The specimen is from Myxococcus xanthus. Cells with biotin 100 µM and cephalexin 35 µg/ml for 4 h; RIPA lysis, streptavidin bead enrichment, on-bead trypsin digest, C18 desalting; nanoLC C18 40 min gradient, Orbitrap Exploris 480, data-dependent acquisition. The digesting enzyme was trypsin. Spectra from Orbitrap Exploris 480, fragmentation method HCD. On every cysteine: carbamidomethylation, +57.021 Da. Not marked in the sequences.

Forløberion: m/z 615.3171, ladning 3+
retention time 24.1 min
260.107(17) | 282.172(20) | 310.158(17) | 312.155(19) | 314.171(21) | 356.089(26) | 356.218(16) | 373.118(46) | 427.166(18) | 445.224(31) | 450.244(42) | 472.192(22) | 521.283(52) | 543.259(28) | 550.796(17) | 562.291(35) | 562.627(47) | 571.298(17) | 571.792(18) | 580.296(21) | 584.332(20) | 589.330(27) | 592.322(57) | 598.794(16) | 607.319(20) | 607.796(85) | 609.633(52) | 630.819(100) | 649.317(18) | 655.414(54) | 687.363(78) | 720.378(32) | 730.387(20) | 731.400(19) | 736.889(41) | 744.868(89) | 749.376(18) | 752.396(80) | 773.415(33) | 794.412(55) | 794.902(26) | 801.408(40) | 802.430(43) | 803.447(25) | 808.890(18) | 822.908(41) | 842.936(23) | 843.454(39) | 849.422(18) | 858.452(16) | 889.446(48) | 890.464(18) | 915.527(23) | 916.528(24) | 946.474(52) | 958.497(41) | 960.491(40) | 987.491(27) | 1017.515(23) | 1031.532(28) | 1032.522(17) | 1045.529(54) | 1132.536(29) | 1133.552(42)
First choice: IELPMKDAPEQAAGAFR
Confidence: almost certain
Lower-ranked matches: none
Molecular formula: C81H130N22O25S
Theoretical neutral mass: 1842.9298 Da
Explained intensity: 26%
Backbone bonds with an ion: 11 of 16
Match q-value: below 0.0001
Interpreted peaks: 356.22 -> b3; 450.24 -> y4; 521.28 -> y5; 543.26 -> int PMKDA; 592.32 -> y6; 630.82 -> y12++; 720.38 -> y7; 744.87 -> y14++; 801.41 -> y15++; 849.42 -> y8; 946.47 -> y9; 1017.52 -> y10; 1132.54 -> y11